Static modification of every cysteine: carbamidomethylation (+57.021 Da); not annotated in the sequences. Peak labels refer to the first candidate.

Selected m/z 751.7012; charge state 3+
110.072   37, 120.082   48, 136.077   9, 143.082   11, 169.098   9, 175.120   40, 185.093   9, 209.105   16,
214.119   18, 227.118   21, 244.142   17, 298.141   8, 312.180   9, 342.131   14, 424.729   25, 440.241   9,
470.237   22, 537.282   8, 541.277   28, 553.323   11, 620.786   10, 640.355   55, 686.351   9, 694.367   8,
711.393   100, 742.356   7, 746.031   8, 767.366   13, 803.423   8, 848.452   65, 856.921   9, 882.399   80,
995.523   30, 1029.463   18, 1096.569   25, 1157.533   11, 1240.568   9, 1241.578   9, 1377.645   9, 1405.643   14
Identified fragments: immonium H (110.072); immonium F (120.082); AP internal (169.098); y1 (175.120); HA internal (209.105); b2-NH3 (227.118); b2 (244.142); PEA internal (298.141); y2 (312.180); PED internal (342.131); y7 2+ (424.729); y3 (440.241); b4 (470.237); b5 (541.277); y4 (553.323); b11-H2O 2+ (620.786); y5 (640.355); y11 2+ (686.351); y6-NH3 (694.367); y6 (711.393); prec-NH3 3+ (746.031); b7 (767.366); y7 (848.452); y14 2+ (856.921); b8 (882.399); y8 (995.523); b9 (1029.463); y9 (1096.569); b10 (1157.533); b11-H2O (1240.568); b11-H2O M+1 (1241.578); a12 (1377.645); b12 (1405.643)
Candidates, best first:
  SRPEAPEDFQTFHASLQHR (99%)
Modified residues: none
Error: +4.2 ppm
Bond coverage: 15 of 18
Observed mass: 2252.082 Da

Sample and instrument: The biological source of the sample is Homo sapiens. Fragmentation type: HCD.